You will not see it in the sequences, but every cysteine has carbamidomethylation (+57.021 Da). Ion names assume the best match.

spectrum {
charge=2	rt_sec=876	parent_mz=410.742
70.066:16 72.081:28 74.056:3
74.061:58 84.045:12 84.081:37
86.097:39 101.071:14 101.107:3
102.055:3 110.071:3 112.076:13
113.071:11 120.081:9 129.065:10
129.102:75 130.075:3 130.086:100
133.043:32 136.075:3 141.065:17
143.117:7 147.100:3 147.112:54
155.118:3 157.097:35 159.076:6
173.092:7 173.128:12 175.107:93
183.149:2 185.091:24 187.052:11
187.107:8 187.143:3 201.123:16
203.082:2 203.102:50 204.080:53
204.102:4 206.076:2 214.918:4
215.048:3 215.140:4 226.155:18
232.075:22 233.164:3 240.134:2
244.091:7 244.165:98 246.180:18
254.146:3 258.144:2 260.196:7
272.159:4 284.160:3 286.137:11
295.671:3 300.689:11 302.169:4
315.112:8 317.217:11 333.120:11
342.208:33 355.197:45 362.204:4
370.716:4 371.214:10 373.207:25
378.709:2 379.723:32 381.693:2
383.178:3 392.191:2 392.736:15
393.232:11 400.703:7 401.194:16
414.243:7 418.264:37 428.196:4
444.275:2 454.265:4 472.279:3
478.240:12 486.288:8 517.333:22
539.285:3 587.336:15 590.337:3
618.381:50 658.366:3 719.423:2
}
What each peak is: 147.112 is y1 +K, 246.180 is y2 +V, 317.217 is y3 +A, 418.264 is y4 +T, 517.333 is y5 +V, 618.381 is y6 +T, 719.423 is y7 +T, 203.102 is b2 +TT, 129.102 is y1-H2O, 130.086 is y1-NH3, 201.123 is y4-NH3 2+, 300.689 is y6-H2O 2+, 185.091 is b2-H2O, 286.137 is b3-H2O, 74.061 is a1, 175.107 is a2, 272.159 is int(VTA), 284.160 is int(TTV-H2O), 302.169 is int(TTV), 72.081 is immonium V, 84.081 is immonium K-NH3, 101.107 is immonium K
Rank 1: TTTVTAVK - 0.99
Modifications: none | Chemical formula: C35H65N9O13 | Monoisotopic mass: 819.4702 Da | Intensity explained: 46% | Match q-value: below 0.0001 | Protein match: TATA-binding protein interacting (TIP20) domain-containing protein (A0A7M7G789) | Residues: 986-993 | Precursor neutral mass: 819.469 Da
Probable second peptide in the scan: CATIEPK/2 at m/z 409.71, with 232.075 is b2, 244.165 is y2, 333.120 is b3, 373.207 is y3, 486.288 is y4, 587.336 is y5

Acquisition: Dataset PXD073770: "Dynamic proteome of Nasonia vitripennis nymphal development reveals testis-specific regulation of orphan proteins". Taxonomy: Nasonia vitripennis. Proteolytic enzyme: trypsin. The instrument used was Q Exactive HF.